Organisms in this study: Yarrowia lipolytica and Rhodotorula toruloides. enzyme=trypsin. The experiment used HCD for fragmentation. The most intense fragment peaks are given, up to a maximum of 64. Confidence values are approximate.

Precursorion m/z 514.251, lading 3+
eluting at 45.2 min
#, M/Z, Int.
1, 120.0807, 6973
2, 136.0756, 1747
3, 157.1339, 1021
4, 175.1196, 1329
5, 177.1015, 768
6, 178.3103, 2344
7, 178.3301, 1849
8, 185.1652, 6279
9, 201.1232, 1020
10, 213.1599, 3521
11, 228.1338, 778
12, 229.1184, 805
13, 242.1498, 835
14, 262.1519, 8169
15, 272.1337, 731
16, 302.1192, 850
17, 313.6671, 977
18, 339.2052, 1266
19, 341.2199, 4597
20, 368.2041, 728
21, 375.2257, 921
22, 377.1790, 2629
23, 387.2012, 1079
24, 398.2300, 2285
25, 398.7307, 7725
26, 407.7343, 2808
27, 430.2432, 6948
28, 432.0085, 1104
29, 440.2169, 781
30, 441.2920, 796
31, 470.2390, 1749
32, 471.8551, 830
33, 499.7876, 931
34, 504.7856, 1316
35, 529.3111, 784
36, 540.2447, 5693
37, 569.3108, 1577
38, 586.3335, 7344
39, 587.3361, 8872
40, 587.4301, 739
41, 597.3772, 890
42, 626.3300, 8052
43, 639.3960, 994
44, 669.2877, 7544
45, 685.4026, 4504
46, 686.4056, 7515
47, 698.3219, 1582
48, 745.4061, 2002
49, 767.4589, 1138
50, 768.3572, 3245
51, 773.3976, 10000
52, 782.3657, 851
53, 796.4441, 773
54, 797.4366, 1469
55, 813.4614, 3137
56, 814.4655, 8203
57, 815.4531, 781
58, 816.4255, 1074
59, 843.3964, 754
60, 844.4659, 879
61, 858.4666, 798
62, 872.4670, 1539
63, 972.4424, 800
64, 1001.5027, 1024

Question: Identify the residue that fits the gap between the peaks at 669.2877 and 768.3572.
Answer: The gap amounts to 99.0695; the matching residue is valine (V) at residue mass 99.0684.

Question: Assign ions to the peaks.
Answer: y1+ (175.1196) | y2+ (262.1519) | y3+ (377.1790) | y4+ (540.2447) | y5+ (669.2877) | y6+ (768.3572) | y8+ (972.4424) | b2+ (272.1337) | b4+ (470.2390) | b5+ (569.3108) | b6+ (626.3300) | b6++ (313.6671) | b7+ (773.3976) | b7++ (387.2012) | b8+ (872.4670) | b9+ (1001.5027) | a7+ (745.4061) | a8+ (844.4659) | immonium F (120.0807) | immonium Y (136.0756)

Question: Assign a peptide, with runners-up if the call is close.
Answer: RDPTVGFVEYN[Deamidated]SR (confident)